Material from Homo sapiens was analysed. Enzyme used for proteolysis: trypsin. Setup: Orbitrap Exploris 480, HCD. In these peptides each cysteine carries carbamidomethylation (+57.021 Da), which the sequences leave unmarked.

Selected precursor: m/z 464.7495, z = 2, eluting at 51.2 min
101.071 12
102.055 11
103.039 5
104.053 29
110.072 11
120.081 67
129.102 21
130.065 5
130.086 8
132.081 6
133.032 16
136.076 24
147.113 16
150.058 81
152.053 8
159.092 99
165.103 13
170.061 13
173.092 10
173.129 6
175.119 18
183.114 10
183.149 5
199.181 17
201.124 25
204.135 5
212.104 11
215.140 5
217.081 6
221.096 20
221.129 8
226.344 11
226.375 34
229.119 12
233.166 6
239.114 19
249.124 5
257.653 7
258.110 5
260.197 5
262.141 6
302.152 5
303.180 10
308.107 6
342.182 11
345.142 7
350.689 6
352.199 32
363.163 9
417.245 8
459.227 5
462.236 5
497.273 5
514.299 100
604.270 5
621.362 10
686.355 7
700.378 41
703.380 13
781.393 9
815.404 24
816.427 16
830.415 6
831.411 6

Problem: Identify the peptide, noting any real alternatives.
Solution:
1) LDWPIER | 0.99

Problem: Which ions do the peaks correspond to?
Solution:
102.055: Imm-E
159.092: Imm-W
175.119: y1
201.124: a2
229.119: b2
257.653: y4++
342.182: y5-NH3++
350.689: y5++
417.245: y3
497.273: y4-NH3
514.299: y4
700.378: y5
815.404: y6